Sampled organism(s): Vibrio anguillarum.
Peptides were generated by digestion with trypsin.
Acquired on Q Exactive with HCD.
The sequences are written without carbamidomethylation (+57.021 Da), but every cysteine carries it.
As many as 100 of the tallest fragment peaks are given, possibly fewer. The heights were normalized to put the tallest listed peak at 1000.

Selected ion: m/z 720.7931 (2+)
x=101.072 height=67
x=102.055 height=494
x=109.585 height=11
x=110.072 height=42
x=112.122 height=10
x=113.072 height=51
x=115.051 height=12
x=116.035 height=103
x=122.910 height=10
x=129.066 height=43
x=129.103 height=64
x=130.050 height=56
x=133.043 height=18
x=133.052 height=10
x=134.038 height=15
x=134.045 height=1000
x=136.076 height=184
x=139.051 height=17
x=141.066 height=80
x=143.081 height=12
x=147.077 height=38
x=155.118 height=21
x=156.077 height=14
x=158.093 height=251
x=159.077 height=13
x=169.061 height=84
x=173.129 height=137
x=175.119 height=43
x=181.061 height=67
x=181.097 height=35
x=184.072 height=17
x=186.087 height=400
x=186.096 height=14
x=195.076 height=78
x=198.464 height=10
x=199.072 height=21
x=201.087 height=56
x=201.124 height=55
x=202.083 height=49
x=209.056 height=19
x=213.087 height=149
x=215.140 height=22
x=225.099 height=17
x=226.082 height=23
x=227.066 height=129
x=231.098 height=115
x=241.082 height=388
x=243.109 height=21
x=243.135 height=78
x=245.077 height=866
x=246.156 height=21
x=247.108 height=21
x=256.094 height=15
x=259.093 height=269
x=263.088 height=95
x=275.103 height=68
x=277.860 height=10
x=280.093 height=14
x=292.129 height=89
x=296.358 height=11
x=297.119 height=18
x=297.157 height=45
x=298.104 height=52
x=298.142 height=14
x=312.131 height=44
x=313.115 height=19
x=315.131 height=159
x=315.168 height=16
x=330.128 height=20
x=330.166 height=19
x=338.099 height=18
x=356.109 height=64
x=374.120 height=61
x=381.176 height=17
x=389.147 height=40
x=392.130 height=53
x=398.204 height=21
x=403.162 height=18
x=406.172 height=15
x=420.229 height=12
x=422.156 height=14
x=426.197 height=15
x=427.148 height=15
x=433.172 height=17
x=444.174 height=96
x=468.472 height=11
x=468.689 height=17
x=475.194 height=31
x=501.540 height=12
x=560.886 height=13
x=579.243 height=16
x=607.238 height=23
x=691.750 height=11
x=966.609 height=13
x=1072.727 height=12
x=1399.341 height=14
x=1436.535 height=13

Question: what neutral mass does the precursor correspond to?
The expression (m/z − 1.00728) × 2 evaluates to 1439.572 Da.

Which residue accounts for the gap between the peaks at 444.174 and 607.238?
The gap amounts to 163.064; the matching residue is tyrosine (Y) at residue mass 163.063.

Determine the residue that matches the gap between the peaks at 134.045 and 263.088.
The two peaks differ by 129.043; this matches glutamate (E), residue mass 129.043.

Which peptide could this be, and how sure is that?
NAEEYQNSIEED (99%)

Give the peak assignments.
101.072: Q immonium | 102.055: E immonium | 116.035: y1-H2O | 134.045: y1 | 136.076: Y immonium | 158.093: a2 | 169.061: b2-NH3 | 173.129: internal-SI-CO | 184.072: internal-NS-H2O | 186.087: b2 | 201.087: internal-AE | 201.124: internal-SI | 202.083: internal-NS | 215.140: internal-IE-CO | 231.098: internal-EE-CO | 241.082: internal-EE-H2O | 243.109: internal-QN | 243.135: internal-IE | 245.077: y2-H2O | 259.093: internal-EE | 263.088: y2 | 292.129: internal-YQ | 297.119: b3-H2O | 297.157: internal-NSI-H2O | 298.104: b3-NH3 | 315.131: b3 | 315.168: internal-NSI | 330.128: internal-AEE | 330.166: internal-SIE | 374.120: y3-H2O | 392.130: y3 | 406.172: internal-YQN | 422.156: internal-EEY | 427.148: b4-NH3 | 444.174: b4 | 579.243: a5 | 607.238: b5

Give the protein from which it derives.
Glycine cleavage system H protein (gcvH, A0A191WA30), residues 115 to 126.

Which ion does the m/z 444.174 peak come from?
The ion b4 gives the peak at m/z 444.174; it corresponds to the first 4 residues (NAEE), charge 1+.

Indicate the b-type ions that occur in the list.
b2, b3, b4 and b5.